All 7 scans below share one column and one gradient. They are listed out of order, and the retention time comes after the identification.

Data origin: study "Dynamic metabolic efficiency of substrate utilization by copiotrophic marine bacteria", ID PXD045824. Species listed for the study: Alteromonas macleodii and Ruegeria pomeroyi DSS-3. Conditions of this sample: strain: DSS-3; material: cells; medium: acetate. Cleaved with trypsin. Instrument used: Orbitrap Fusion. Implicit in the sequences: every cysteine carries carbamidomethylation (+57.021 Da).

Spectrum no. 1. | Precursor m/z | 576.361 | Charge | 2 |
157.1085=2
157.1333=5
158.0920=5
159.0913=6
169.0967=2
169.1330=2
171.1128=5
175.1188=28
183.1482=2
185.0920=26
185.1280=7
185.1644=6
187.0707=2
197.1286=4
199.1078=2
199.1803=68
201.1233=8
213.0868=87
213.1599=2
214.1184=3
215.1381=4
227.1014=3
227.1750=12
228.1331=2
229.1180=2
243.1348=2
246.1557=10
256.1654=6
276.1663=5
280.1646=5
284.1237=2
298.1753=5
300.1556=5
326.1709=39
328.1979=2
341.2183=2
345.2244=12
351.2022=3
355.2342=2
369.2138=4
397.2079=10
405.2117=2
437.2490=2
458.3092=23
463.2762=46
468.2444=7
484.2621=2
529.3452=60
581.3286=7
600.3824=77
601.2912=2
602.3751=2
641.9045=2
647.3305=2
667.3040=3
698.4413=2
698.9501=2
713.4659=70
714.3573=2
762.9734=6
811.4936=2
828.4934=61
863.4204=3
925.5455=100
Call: LIPDLAALVAR
Probability correct: 0.99
Peak identities:
925.5455: y9
213.0868: int. PD
600.3824: y6
713.4659: y7
199.1803: a2
828.4934: y8
529.3452: y5
463.2762: y9^2
326.1709: int. IPD
175.1188: y1
185.0920: int. PD-CO
458.3092: y4
345.2244: y3
227.1750: b2
397.2079: int. PDLA
246.1557: y2
201.1233: int. DL-CO
468.2444: int. PDLAA
185.1280: int. LA
581.3286: int. PDLAAL
185.1644: int. LV-CO
256.1654: int. LAA
158.0920: y1-NH3
171.1128: int. VA
300.1556: int. DLA
157.1333: int. LA-CO
328.1979: y3-NH3
213.1599: int. LV
355.2342: int. AALV
157.1085: y1-H2O
229.1180: int. DL
Eluted at 119.1 min

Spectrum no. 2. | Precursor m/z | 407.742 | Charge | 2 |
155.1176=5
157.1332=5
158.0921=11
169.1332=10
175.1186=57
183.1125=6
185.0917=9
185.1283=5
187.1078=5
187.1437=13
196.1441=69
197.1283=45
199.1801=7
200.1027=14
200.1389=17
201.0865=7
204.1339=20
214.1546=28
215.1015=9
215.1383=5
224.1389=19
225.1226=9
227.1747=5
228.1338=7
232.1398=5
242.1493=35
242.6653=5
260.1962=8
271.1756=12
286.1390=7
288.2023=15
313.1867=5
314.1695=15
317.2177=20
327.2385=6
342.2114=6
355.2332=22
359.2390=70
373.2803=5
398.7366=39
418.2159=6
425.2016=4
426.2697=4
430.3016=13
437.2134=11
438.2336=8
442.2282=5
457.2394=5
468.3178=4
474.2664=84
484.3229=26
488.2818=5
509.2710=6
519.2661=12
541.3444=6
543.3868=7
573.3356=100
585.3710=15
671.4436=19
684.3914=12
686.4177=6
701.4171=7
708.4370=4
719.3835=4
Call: QIVDALR
Probability correct: 0.98
Peak identities:
573.3356: y5
474.2664: y4
359.2390: y3
175.1186: y1
398.7366: precursor-H2O^2
242.1493: b2
214.1546: a2
224.1389: b2-H2O
288.2023: y2
271.1756: y2-NH3
158.0921: y1-NH3
215.1015: int. VD
225.1226: b2-NH3
438.2336: b4-H2O
286.1390: int. VDA
686.4177: y6
509.2710: b5-H2O
342.2114: y3-NH3
157.1332: int. AL-CO
185.1283: int. AL
457.2394: y4-NH3
187.1078: int. VD-CO
Eluted at 61.3 min

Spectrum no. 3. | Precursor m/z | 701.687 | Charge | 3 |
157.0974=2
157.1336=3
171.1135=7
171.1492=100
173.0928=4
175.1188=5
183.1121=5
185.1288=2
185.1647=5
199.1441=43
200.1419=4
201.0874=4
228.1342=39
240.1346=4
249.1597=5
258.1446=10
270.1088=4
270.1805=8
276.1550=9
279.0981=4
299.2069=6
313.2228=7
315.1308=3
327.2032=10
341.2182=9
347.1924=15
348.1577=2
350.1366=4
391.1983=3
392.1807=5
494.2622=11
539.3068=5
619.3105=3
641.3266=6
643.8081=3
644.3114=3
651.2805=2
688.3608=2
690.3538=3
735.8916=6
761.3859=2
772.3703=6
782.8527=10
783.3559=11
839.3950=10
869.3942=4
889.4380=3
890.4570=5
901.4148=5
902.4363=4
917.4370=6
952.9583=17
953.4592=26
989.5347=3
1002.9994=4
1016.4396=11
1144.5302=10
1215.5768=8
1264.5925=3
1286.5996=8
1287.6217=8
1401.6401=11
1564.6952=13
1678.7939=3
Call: VVAGVIYDAAKDEMFFAEK
Probability correct: 0.99
Peak identities:
171.1492: a2
199.1441: b2
228.1342: int. VAG
953.4592: y17^2 13C
952.9583: y17^2
347.1924: y3
1564.6952: y13
1401.6401: y12
1016.4396: y8
783.3559: y13^2 13C
494.2622: y4
782.8527: y13^2
839.3950: y14^2
258.1446: y2-H2O
1144.5302: y9
327.2032: b4
276.1550: y2
341.2182: int. AGVI
1215.5768: y10
270.1805: b3
1286.5996: y11
171.1135: int. VA
641.3266: y5
299.2069: a4
917.4370: y16^2
772.3703: y6
901.4148: y7
392.1807: int. IYD
279.0981: int. YD
201.0874: int. AE
173.0928: int. AE-CO
350.1366: int. YDA
644.3114: y11^2 13C
643.8081: y11^2
348.1577: int. FAE
157.0974: int. GV
Eluted at 117.4 min

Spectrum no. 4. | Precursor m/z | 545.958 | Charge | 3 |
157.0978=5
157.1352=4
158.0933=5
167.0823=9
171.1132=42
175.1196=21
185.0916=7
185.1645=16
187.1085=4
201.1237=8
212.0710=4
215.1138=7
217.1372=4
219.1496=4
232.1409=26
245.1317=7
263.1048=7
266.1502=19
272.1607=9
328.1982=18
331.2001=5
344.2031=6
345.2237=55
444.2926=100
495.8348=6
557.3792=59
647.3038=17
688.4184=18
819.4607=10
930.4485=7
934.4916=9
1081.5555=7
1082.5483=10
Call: AVTPSVFDMMLVLGR
Probability correct: 0.99
Peak identities:
444.2926: y4
557.3792: y5
345.2237: y3
171.1132: b2
232.1409: y2
175.1196: y1
688.4184: y6
328.1982: y3-NH3
819.4607: y7
272.1607: b3
167.0823: int. PS-H2O
934.4916: y8
201.1237: int. VT
215.1138: y2-NH3
185.0916: int. PS
1081.5555: y9
930.4485: b9-H2O
245.1317: int. ML
263.1048: int. FD
344.2031: int. MLV
157.0978: int. PS-CO
158.0933: y1-NH3
217.1372: int. ML-CO
187.1085: int. SV
Eluted at 140.1 min

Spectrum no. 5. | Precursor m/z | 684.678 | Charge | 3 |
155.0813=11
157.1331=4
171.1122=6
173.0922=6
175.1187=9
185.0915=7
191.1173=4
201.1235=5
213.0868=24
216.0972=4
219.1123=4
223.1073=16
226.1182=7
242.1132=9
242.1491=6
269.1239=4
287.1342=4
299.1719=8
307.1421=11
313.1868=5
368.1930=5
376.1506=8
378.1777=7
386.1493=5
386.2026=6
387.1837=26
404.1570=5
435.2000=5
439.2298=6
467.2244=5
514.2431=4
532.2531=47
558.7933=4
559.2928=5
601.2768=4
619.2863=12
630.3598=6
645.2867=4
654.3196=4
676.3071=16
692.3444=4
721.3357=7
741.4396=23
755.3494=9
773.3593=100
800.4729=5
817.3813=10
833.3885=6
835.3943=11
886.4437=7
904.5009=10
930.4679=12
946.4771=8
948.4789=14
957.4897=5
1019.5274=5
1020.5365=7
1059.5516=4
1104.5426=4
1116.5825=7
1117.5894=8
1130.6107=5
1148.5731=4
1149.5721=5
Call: ATGGVAGGTYLFALPGSPGACK
Probability correct: 0.99
Peak identities:
773.3593: y8
532.2531: y5
387.1837: y8^2
676.3071: y7
948.4789: b11
930.4679: b11-H2O
619.2863: y6
307.1421: y2
155.0813: b2-H2O
835.3943: b10
817.3813: b10-H2O
242.1132: int. PGS
755.3494: y8-H2O
378.1777: y3
886.4437: y9
185.0915: int. SP
226.1182: int. PGA
386.2026: b5
173.0922: b2
171.1122: int. VA
439.2298: b6-H2O
435.2000: y4
467.2244: int. PGSPGA
957.4897: y10
368.1930: b5-H2O
386.1493: int. PGAC
1149.5721: b13-H2O 13C
287.1342: b4
654.3196: b9-H2O
601.2768: y6-H2O
219.1123: int. FA
216.0972: int. TGG
1148.5731: b13-H2O
1104.5426: y11
269.1239: b4-H2O
191.1173: int. FA-CO
Eluted at 108.1 min

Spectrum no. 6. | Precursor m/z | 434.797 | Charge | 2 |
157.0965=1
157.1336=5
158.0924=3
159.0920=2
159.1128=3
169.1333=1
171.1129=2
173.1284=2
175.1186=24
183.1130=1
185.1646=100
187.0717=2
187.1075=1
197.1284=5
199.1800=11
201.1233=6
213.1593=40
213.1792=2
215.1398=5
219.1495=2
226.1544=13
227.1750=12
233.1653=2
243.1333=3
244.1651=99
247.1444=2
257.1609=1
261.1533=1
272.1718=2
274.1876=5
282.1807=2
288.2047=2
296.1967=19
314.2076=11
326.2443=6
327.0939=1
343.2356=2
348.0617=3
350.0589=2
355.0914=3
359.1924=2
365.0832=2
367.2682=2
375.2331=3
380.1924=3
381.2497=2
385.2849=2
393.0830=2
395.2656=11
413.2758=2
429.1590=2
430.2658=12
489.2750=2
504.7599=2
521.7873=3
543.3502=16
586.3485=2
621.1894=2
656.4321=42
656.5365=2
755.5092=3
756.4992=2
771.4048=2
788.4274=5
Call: LVLLSVPK
Probability correct: 0.99
Peak identities:
185.1646: a2
244.1651: y2
656.4321: y6
213.1593: b2
296.1967: int. LLS-H2O
543.3502: y5
226.1544: y2-H2O
430.2658: y4
227.1750: int. LL
199.1800: int. LL-CO
314.2076: int. LLS
201.1233: int. LS
326.2443: b3
197.1284: int. VP
159.1128: int. SV-CO
755.5092: y7
343.2356: y3
413.2758: int. VLLS
173.1284: int. LS-CO
183.1130: int. LS-H2O
187.1075: int. SV
169.1333: int. VP-CO
Eluted at 89.6 min

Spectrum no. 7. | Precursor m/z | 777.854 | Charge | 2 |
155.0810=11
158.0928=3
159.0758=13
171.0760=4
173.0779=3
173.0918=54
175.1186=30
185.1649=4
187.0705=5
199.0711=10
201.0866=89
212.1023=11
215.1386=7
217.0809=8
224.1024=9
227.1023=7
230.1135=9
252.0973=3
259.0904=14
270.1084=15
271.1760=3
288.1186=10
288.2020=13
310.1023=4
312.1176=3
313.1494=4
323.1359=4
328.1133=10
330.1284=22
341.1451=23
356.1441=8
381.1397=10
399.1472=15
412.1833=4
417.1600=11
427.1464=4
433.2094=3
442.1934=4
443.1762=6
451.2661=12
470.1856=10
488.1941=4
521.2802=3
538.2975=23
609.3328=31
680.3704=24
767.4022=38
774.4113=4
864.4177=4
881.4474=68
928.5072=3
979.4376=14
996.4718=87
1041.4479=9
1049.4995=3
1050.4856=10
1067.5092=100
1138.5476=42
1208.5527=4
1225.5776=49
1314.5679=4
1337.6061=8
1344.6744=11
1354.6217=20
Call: AEESAADNSAASYLR
Probability correct: 0.99
Peak identities:
1067.5092: y10
201.0866: b2
996.4718: y9
881.4474: y8
173.0918: a2
1225.5776: y12
1138.5476: y11
767.4022: y7
609.3328: y5
175.1186: y1
680.3704: y6
538.2975: y4
330.1284: b3
1354.6217: y13
270.1084: int. ESA-H2O
399.1472: b4-H2O
979.4376: y9-NH3
259.0904: int. EE
159.0758: int. SA
288.2020: y2
451.2661: y3
417.1600: b4
212.1023: int. SAA-H2O
470.1856: b5-H2O
1050.4856: y10-NH3
288.1186: int. ESA
199.0711: int. ES-H2O
230.1135: int. SAA
217.0809: int. ES
187.0705: int. AD
1208.5527: y12-NH3
488.1941: b5
864.4177: y8-NH3
312.1176: b3-H2O
158.0928: y1-NH3
1049.4995: y10-H2O
271.1760: y2-NH3
Eluted at 66.1 min